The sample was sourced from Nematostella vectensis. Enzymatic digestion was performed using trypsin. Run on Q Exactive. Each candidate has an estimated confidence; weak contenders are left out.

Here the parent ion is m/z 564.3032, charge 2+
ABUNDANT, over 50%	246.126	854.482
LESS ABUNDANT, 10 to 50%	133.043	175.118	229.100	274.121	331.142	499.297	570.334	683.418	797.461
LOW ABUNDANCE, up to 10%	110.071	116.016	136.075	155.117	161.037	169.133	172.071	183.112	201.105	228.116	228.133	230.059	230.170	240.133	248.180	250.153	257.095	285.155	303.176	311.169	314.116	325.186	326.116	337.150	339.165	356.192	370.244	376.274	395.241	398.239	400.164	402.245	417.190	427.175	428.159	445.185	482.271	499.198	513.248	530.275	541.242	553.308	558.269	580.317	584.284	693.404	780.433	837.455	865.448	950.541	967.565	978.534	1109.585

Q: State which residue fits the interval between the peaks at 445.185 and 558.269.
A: With a residue mass of 113.084, leucine or isoleucine (L/I) matches the gap of 113.084.

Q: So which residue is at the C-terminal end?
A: That is arginine (R).

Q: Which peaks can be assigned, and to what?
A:
y1 +R 175.118
y2 +Q 303.176
y3 +V 402.245
y4 +P 499.297
y5 +A 570.334
y6 +L 683.418
y7 +N 797.461
y8 +G 854.482
y9 +L 967.565
b2 +C[Carbamidomethyl]L 274.121
b3 +G 331.142
b4 +N 445.185
b5 +L 558.269
y4-NH3 482.271
y5-NH3 553.308
y7-NH3 780.433
y8-NH3 837.455
y9-NH3 950.541
b4-H2O 427.175
b4-NH3 428.159
b5-NH3 541.242
a1 133.043
a2 246.126
a4 417.190
a5 530.275
int. GN 172.071
int. NL 228.133
int. LGN 285.155
int. PVQ 325.186
int. GNLA 356.192
int. LGNL 398.239

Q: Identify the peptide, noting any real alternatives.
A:
#1 C[Carbamidomethyl]LGNLAPVQR - 0.99